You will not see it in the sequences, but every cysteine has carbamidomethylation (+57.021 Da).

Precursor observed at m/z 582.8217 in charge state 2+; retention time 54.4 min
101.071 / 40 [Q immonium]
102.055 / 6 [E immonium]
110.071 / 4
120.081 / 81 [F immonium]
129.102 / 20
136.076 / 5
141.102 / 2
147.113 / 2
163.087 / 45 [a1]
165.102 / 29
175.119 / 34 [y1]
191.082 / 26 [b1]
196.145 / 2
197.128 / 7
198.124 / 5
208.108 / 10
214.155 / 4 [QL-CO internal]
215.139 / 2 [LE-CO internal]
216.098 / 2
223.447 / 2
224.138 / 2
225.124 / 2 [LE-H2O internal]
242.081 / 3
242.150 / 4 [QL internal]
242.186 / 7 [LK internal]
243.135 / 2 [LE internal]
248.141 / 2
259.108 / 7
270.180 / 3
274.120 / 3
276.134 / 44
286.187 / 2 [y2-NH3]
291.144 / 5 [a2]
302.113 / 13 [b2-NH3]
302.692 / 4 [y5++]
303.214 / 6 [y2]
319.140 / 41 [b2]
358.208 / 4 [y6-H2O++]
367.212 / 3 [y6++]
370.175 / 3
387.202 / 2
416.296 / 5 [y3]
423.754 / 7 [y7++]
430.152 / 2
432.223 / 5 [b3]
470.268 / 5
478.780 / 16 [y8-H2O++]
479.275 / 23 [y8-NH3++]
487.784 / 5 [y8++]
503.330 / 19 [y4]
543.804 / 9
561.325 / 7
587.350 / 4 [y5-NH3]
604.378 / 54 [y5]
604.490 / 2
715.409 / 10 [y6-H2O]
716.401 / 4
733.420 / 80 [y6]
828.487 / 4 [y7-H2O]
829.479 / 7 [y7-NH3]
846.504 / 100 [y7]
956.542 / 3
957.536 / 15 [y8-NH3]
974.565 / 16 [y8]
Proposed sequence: (carb)-FQLETSLKR
Certainty: secure
Could also be: none
Modified residues: carbamylation on the N-terminus; Formula: C51H85N15O16; Share of listed intensity explained: 79%; Backbone bonds with an ion: 8 of 8; Order taken from the database: none

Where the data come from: The sample material stems from Homo sapiens. Conditions of this sample: material: liver tissue; method: LC-MS/MS, Q Exactive HF. Proteolytic enzyme: trypsin. Method used for fragmentation: HCD.